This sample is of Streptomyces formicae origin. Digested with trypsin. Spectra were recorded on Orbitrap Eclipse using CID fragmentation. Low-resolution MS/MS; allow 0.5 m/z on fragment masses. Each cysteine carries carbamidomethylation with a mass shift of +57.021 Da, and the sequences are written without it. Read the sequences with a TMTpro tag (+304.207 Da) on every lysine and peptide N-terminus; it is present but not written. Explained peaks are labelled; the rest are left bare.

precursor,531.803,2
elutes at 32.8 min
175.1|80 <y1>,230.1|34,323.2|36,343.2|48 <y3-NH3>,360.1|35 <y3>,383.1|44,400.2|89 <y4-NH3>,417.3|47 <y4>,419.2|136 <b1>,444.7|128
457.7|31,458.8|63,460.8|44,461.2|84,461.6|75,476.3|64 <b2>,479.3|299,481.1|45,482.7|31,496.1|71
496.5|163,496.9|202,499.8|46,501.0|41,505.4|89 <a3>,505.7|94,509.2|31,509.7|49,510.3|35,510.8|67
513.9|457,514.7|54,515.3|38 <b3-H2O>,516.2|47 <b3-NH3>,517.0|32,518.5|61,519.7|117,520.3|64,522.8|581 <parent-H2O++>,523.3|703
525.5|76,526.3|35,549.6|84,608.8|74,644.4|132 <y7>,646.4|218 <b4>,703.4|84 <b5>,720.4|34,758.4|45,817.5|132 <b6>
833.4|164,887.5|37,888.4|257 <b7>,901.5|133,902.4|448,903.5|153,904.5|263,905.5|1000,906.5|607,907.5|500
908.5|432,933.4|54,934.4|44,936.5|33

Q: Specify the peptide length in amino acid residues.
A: The peptide is 8 residues long.

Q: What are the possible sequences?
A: NGGIGNAR (confidence 0.98)

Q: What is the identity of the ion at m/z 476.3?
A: The signal at m/z 476.3 is annotated b2: the first 2 residues (NG), charge 1+.

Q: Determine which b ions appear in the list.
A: b1, b2, b4, b5, b6 and b7.